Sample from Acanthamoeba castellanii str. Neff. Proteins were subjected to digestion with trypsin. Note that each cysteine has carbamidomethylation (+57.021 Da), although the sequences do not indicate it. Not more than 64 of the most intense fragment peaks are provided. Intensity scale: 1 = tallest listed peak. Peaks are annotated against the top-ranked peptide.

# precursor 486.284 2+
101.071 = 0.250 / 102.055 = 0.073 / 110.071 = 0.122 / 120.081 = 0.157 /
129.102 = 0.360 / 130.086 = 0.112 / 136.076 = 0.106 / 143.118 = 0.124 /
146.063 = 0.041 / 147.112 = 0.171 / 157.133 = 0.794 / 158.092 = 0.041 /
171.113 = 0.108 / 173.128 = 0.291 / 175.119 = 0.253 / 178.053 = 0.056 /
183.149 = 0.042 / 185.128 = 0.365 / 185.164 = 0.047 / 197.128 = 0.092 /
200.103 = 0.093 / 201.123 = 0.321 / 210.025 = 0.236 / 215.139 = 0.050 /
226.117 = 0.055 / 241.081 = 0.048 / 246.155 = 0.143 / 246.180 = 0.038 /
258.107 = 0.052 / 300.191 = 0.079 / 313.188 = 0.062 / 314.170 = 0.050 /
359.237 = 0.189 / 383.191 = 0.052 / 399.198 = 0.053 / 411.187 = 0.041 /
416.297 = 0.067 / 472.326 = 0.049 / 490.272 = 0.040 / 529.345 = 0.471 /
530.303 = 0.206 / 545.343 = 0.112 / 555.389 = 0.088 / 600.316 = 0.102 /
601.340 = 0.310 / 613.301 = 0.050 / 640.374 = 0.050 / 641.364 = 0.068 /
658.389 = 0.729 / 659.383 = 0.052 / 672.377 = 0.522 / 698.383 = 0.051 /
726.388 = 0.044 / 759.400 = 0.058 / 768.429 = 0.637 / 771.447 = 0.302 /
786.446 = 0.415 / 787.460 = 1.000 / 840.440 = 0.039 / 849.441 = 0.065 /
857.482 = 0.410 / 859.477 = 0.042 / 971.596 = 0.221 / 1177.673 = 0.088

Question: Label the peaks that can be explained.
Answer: 175.12 [y1] | 530.30 [y5] | 601.34 [y6] | 672.38 [y7] | 771.45 [y8] | 201.12 [b2] | 300.19 [b3] | 158.09 [y1-NH3] | 173.13 [a2] | 200.10 [AAG internal] | 313.19 [AAGL internal]

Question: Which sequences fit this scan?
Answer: SLVAAGLANR
Posterior probability: 0.99

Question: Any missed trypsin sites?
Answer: No missed cleavages.